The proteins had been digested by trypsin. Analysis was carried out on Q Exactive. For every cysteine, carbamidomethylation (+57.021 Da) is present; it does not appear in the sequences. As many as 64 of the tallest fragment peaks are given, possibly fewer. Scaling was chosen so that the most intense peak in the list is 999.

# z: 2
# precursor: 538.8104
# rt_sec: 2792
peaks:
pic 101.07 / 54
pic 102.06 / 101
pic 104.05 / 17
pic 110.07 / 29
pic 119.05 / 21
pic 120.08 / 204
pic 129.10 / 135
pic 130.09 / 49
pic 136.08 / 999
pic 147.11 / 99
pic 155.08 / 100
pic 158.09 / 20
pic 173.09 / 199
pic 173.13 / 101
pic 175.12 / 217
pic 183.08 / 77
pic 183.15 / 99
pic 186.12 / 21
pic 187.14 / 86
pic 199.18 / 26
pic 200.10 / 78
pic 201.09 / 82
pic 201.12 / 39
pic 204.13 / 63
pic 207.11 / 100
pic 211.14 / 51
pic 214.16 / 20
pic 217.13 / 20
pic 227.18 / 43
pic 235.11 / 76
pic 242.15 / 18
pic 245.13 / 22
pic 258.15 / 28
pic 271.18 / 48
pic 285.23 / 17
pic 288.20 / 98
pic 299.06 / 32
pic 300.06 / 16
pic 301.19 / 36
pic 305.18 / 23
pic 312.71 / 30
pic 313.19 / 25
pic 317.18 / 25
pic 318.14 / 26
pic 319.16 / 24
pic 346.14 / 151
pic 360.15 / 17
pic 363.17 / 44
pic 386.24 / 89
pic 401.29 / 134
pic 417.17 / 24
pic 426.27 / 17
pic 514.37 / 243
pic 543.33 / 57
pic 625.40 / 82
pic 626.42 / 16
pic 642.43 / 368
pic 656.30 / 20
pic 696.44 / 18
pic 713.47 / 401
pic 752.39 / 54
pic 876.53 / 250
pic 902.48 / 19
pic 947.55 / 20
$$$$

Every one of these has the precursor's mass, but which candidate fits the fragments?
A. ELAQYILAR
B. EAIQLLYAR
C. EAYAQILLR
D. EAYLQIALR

EAYAQILLR, option C.

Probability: 0.99
Assigned peaks:
  175.12 y1
  288.20 y2
  401.29 y3
  514.37 y4
  642.43 y5
  713.47 y6
  876.53 y7
  201.09 b2
  158.09 y1-NH3
  271.18 y2-NH3
  625.40 y5-NH3
  696.44 y6-NH3
  183.08 b2-H2O
  346.14 b3-H2O
  417.17 b4-H2O
  102.06 a1
  173.09 a2
  199.18 internal-IL-CO
  200.10 internal-AQ
  207.11 internal-AY-CO
  214.16 internal-QI-CO
  227.18 internal-IL
  235.11 internal-AY
  242.15 internal-QI
  313.19 internal-AQI
  363.17 internal-YAQ
  426.27 internal-AQIL
  101.07 imm(Q)
  136.08 imm(Y)